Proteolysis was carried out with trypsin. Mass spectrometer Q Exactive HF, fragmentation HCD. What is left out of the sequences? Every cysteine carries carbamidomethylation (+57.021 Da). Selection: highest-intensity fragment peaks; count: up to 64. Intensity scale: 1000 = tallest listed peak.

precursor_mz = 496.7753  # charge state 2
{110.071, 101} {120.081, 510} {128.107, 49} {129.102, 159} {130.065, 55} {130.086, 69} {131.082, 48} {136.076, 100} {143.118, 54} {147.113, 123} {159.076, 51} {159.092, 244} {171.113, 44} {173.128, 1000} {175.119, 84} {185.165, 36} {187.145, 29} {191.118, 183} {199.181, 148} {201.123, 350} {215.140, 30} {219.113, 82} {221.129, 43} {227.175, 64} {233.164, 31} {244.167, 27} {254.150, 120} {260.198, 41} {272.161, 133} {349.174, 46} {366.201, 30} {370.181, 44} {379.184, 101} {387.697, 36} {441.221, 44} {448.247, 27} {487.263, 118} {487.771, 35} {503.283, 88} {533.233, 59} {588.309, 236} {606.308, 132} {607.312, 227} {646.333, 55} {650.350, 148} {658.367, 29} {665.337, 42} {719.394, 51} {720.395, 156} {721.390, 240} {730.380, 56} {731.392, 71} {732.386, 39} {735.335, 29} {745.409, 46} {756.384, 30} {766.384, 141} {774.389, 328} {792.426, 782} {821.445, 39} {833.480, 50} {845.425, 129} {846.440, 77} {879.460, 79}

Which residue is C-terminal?
That is lysine (K).

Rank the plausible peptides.
TVAAFGGEIK [confident, 99%]

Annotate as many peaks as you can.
{"y1": 147.113, "y2": 260.198, "y5": 503.283, "y6": 650.350, "y7": 721.390, "y8": 792.426, "b2": 201.123, "b3": 272.161, "b9": 846.440, "y1-18": 129.102, "y1-17": 130.086, "b3-18": 254.150, "a2": 173.128, "a3": 244.167, "precursor-18(2+)": 487.771, "internal VA-28": 143.118, "internal VA": 171.113, "internal AF-28": 191.118, "internal AF": 219.113, "imm F": 120.081}

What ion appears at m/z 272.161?
The peak at m/z 272.161 comes from b3, that is, the first 3 residues (TVA), charge 1+.

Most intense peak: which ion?
The ion observed at m/z 173.128 is a2. It represents the first 2 residues (TV), charge 1+, minus CO.